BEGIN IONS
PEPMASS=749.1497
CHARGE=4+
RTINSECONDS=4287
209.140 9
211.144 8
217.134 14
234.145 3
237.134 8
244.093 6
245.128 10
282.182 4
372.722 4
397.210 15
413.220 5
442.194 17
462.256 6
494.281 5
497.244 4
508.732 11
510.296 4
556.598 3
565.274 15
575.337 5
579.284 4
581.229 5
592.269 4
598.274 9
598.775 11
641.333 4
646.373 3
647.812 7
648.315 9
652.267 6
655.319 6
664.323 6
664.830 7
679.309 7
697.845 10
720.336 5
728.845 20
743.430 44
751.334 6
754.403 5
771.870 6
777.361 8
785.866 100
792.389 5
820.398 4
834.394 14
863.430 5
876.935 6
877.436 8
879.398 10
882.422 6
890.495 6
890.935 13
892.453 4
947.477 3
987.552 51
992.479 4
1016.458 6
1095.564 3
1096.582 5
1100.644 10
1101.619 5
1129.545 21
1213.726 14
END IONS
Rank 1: HVNDDAVQHLPTENPIILPFPAIDLSK
Confidence: very strong
Alternative assignments: none
Modified residues: none
Chemical formula: C136H213N35O41
Theoretical neutral mass: 2992.5658 Da
Share of listed intensity explained: 80%
Bond coverage: 20 of 26
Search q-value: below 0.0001
Stretches of unproven order: H1-V2, N3-D5, P11-T12, D24-L25, S26-K27
Labelled peaks:
234.145	y2
462.256	y4
575.337	y5
646.373	y6
743.430	y7
890.495	y8
987.552	y9
494.281	y9²⁺
1100.644	y10
1213.726	y11
237.134	b2
581.229	b5
652.267	b6
751.334	b7
879.398	b8
1016.458	b9
508.732	b9²⁺
1129.545	b10
565.274	b10²⁺
664.323	b12²⁺
728.845	b13²⁺
785.866	b14²⁺
834.394	b15²⁺
556.598	b15³⁺
890.935	b16²⁺
947.477	b17²⁺
655.319	b12-H2O²⁺
720.336	b13-NH3²⁺
777.361	b14-NH3²⁺
882.422	b16-NH3²⁺
209.140	a2
211.144	int. LP
217.134	int. PF-CO
244.093	int. EN
245.128	int. PF
282.182	int. PAI
397.210	int. PAID
413.220	int. PFPA
442.194	int. PTEN
510.296	int. PAIDL
641.333	int. PFPAID
664.830	b12²⁺+i

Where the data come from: Proteolytic enzyme: trypsin. For these spectra the fragmentation method was HCD.